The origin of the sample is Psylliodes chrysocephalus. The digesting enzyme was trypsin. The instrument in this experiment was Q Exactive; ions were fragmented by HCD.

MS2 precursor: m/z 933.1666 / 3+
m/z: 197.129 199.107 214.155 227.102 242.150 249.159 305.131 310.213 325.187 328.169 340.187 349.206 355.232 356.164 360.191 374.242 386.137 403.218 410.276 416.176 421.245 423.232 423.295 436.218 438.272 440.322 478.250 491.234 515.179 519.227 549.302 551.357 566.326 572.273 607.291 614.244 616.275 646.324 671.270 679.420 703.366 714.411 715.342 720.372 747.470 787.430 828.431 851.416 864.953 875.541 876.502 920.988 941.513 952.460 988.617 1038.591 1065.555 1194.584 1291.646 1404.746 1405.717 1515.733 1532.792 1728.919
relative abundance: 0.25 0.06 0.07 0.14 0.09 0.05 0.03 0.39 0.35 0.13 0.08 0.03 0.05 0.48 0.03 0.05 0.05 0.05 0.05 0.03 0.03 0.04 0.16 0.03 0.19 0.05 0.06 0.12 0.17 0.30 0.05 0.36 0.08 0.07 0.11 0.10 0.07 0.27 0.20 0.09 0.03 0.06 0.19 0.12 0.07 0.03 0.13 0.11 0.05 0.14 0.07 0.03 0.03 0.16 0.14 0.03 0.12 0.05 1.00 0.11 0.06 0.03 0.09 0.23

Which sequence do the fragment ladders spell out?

Precursor at m/z 933.1666 and 3+, hence neutral mass 2796.478 Da.

Reading the y ions from the C-terminus, with water plus a proton (19.018) as the start:
y? 349.206: +330.188 = residues left unassigned
y? 478.250: +129.044 = E
y? 607.291: +129.041 = E
y? 720.372: +113.081 = L/I
y? 851.416: +131.044 = M
y? 952.460: +101.044 = T
y? 1065.555: +113.095 = L/I
y? 1194.584: +129.029 = E
y? 1291.646: +97.062 = P
y? 1404.746: +113.100 = L/I
y? 1532.792: +128.046 = Q
y? 1728.919: +196.127 = possibly P + V (order not shown)
From the last y ion to the intact peptide (MH+): 1068.57 = residues left unassigned

b series, N-terminal residue first, counted from a proton (1.007):
b? 356.164: +355.157 = residues left unassigned
b? 519.227: +163.063 = Y
b? 616.275: +97.048 = P
b? 715.342: +99.067 = V
b? 828.431: +113.089 = L/I
b? 941.513: +113.082 = L/I

b 941.513 plus y 1728.919 differs from the neutral mass plus two protons by 128.06 = Q

That gives [gap 355.157]YPVLLQ[gap 196.127]QLPELTMLEE[gap 330.188]; these steps do not settle the rest. Leu and Ile weigh the same, so both are written L.

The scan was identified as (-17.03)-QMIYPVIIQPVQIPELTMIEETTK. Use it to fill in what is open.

Gap 355.157 -> (-17.03)-QMI (355.157)
Gap 196.127 -> PV (196.121)
Gap 330.188 -> TTK (330.190)
The peptide's calculated mass is 2796.469 Da.

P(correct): 99%
Marked peaks: 197.129 = PV internal, 199.107 = PE-CO internal, 214.155 = IQ-CO internal, 227.102 = PE internal, 242.150 = IQ internal, 310.213 = PVI internal, 325.187 = QPV internal, 328.169 = a3, 340.187 = IPE internal, 349.206 = y3, 355.232 = IIQ internal, 356.164 = b3, 360.191 = YPV internal, 423.295 = PVII internal, 438.272 = IQPV internal, 478.250 = y4, 491.234 = a4, 519.227 = b4, 551.357 = PVIIQ internal, 572.273 = PELTM internal, 607.291 = y5, 616.275 = b5, 646.324 = y11^2, 715.342 = b6, 720.372 = y6, 828.431 = b7, 851.416 = y7, 864.953 = y15^2, 941.513 = b8, 952.460 = y8, 1065.555 = y9, 1194.584 = y10, 1291.646 = y11, 1404.746 = y12, 1515.733 = y13-NH3, 1532.792 = y13, 1728.919 = y15